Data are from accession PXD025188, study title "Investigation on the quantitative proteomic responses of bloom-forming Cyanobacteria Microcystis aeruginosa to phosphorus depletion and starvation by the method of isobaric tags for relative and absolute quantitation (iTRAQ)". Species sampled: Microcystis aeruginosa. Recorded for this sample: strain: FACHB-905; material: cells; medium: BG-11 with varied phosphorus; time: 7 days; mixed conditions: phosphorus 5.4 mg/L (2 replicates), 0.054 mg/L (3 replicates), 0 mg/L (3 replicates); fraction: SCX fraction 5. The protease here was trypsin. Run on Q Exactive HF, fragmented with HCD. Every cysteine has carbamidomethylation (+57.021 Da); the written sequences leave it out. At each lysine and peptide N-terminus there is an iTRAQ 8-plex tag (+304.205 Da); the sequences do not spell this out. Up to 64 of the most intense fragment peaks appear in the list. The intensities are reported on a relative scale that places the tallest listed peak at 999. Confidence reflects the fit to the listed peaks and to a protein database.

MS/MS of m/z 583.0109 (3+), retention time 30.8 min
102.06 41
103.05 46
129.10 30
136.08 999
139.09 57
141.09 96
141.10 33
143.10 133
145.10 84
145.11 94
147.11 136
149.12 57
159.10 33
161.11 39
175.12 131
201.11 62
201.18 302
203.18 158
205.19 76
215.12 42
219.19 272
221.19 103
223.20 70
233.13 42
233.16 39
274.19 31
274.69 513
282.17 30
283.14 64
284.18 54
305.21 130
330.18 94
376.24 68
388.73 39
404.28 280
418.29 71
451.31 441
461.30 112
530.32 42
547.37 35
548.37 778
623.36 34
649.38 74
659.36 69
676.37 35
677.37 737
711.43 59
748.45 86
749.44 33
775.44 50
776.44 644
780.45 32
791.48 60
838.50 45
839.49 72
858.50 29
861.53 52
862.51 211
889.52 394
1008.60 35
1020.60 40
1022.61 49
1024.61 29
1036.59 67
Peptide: VGSEVLFYPK
Probability correct: 99%
Modified residues: only the fixed ones | Precursor mass error: -3.9 ppm | Explained intensity: 63% | Backbone bonds with an ion: 8 of 9 | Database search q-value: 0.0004 | Protein match: S-adenosylmethionine:tRNA ribosyltransferase-isomerase (queA, B0JJ10) | Taxon: Microcystis aeruginosa | Order not fixed by the main ion series: S3-E4
Marked peaks: y1+ at 451.31, y2+ at 548.37, y2++ at 274.69, y3+ at 711.43, y4+ at 858.50, b1+ at 404.28, b2+ at 461.30, b4+ at 677.37, b5+ at 776.44, b6+ at 889.52, b7+ at 1036.59, b3-H2O+ at 530.32, b4-H2O+ at 659.36, a4+ at 649.38, a5+ at 748.45, a6+ at 861.53, a7+ at 1008.60, E immonium at 102.06, Y immonium at 136.08, whole tag at 305.21